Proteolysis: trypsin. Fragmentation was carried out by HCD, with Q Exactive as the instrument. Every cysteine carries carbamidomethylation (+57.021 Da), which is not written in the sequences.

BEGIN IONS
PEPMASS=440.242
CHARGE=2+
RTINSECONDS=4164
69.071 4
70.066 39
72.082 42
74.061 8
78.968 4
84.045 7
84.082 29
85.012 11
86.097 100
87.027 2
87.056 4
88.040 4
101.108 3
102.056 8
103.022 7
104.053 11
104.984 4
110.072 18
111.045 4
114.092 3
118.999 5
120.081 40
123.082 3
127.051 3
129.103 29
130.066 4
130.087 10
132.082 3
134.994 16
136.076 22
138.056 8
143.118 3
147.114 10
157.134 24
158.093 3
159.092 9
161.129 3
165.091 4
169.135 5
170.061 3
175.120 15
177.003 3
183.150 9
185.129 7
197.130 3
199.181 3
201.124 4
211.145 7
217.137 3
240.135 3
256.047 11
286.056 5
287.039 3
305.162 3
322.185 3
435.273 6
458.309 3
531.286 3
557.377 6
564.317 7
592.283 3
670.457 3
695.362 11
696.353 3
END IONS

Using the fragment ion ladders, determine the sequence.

The neutral mass calculated from the precursor m/z 440.242 and charge 2+ is 878.469 Da.

Start at 19.018 (water plus a proton) and follow the y series from the C-terminus:
y1 175.120: +156.102 = R
y2 322.185: +147.065 = F
y3 435.273: +113.088 = L/I
y4 564.317: +129.044 = E
y5 695.362: +131.045 = M
Remaining mass between the last y ion and MH+: 184.11 = possibly A + L/I

So far the sequence reads [184.11 Da]MELFR, with masses in place of the unread parts. Each L may be isoleucine.

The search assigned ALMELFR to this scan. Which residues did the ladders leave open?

The gap of 184.11 is AL, calculated 184.121.
Its calculated mass is 878.468 Da, and the precursor gives 878.469.

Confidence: 0.98
Labelled peaks:
84.05  imm(E-H2O)
86.10  imm(L/I)
102.06  imm(E)
104.05  imm(M)
120.08  imm(F)
157.13  a2
158.09  y1-NH3
175.12  y1
185.13  b2
305.16  y2-NH3
322.19  y2
435.27  y3
564.32  y4
695.36  y5